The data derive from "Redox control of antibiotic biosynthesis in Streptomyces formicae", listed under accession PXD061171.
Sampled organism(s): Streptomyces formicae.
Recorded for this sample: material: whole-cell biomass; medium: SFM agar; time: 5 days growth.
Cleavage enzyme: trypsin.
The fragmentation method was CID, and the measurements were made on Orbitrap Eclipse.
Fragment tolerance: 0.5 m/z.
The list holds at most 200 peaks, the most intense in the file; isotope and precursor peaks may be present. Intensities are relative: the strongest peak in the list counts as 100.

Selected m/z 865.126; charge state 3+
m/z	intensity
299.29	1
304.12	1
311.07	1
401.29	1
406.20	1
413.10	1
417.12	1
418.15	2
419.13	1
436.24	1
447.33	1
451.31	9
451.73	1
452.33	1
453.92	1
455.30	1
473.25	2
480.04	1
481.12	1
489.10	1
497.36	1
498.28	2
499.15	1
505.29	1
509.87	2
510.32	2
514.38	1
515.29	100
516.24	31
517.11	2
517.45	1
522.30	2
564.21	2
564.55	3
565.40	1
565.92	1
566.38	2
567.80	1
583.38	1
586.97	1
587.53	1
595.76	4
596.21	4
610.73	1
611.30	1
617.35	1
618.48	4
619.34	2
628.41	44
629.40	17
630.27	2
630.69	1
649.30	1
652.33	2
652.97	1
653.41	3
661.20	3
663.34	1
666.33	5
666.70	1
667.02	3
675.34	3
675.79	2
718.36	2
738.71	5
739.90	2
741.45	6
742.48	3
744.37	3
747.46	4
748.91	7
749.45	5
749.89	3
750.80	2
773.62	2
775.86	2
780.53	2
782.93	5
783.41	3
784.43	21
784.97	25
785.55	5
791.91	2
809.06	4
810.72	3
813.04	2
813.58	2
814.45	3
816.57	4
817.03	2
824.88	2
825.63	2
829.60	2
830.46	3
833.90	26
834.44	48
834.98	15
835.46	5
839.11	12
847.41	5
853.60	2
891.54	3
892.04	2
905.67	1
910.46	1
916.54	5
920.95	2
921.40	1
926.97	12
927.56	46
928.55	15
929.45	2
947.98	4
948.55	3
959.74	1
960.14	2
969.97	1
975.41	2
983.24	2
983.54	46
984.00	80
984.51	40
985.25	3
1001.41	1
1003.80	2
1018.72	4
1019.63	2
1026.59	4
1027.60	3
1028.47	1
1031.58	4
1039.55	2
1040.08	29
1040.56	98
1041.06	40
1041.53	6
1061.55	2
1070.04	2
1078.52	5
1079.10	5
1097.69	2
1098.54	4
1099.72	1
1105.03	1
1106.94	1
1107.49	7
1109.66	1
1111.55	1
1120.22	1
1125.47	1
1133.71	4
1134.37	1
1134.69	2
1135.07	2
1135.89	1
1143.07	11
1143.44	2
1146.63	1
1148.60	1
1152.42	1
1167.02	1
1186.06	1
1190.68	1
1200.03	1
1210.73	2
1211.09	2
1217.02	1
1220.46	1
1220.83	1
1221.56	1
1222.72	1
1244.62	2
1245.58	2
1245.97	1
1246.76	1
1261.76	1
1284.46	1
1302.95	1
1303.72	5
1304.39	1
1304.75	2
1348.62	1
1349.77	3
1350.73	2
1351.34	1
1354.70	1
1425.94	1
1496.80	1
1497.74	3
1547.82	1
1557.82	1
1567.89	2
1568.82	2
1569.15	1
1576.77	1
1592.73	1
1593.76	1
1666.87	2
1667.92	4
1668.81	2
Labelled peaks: 515.29 [y4]; 628.41 [y5 +L]; 741.45 [y6 +I]; 927.56 [y8 +GE]; 1026.59 [y9 +V]; 618.48 [b3 +[+304.2071]-TVL]; 1018.72 [b7]; 1133.71 [b8 +D]; 1349.77 [b10 +SE]; 748.91 [b11++ +F]; 784.43 [b12++ +A]; 1666.87 [b13 +V]; 833.90 [b13++]; 926.97 [b15++ +GE]; 984.00 [b16++ +I]; 1040.56 [b17++ +L]; 498.28 [y4-NH3]; 816.57 [b5-H2O]; 499.15 [y4-NH3 isotope]; 516.24 [y4 isotope]; 619.34 [b3 isotope]; 629.40 [y5 isotope]; 742.48 [y6 isotope]; 928.55 [y8 isotope]; 1019.63 [b7 isotope]; 1027.60 [y9 isotope]; 1350.73 [b10 isotope]
Candidates, best first: {"[+304.2071]-TVLSEALDSEFAVGEILPNER": 0.99}
Molecular formula: C108[13C]7H186N26[15N]2O39; Calculated monoisotopic mass: 2592.3608 Da; Explained intensity: 49%; Bond coverage: 10 of 20; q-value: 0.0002; Species: Streptomyces formicae; Precursor neutral mass: 2592.356 Da